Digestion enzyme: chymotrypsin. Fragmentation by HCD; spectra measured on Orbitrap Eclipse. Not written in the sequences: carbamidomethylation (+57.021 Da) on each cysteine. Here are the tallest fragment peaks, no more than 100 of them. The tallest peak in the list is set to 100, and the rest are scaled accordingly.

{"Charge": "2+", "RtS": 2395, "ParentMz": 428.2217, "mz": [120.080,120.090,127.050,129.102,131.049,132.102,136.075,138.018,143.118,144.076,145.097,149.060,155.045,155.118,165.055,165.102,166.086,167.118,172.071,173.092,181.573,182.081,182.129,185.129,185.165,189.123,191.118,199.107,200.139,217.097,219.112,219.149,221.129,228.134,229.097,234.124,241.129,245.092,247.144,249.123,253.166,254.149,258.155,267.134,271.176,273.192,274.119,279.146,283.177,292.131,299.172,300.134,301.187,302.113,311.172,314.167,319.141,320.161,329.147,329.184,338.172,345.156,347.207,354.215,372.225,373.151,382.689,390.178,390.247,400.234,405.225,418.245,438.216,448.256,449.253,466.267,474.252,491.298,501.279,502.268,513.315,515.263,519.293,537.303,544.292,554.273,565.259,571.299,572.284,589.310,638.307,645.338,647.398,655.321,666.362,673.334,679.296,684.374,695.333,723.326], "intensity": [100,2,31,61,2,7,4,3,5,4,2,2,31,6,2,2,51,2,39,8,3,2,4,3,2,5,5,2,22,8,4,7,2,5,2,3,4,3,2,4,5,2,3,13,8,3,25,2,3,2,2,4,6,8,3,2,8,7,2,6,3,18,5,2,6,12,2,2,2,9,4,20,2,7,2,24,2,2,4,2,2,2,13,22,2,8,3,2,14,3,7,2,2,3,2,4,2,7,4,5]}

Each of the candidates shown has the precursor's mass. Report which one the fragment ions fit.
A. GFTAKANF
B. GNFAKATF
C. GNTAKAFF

Option B.

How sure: 0.99
Ions assigned:
imm F 120.080
y1 166.086
b2 172.071
b2-17 155.045
y4 466.267
int AK 200.139
y5 537.303
int FAKA 418.245
b6-17 572.284
y5-18 519.293
y2 267.134
b4-17 373.151
int AKA 271.176
b3 319.141
b3-17 302.113
int AT 173.092
y4-18 448.256
y6 684.374
y3-18 320.161
int AKAT 372.225
int KAT 301.187
int FAK 347.207
int FA-28 191.118
a2 144.076
b7-17 673.334
int FA 219.112
y2-18 249.123
b6 589.310
y3 338.172
int KAT-18 283.177
b4 390.178
b6-18 571.299
y6-18 666.362
int AT-28 145.097